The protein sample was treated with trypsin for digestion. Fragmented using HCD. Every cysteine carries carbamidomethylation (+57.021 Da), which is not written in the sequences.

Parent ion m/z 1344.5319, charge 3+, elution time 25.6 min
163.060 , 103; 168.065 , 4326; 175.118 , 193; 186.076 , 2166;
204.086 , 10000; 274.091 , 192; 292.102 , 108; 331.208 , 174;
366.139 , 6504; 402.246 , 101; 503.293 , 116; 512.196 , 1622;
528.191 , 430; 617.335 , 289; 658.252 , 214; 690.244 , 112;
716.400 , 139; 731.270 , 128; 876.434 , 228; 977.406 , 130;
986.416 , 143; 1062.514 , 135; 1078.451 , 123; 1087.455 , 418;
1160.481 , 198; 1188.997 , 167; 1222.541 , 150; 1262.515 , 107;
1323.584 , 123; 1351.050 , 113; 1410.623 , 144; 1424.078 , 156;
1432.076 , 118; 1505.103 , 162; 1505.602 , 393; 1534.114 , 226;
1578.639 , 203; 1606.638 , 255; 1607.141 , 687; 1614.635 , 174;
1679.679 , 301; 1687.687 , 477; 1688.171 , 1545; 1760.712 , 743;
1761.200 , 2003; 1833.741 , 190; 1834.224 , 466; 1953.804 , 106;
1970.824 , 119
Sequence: none found
Precursor neutral mass: 4030.574 Da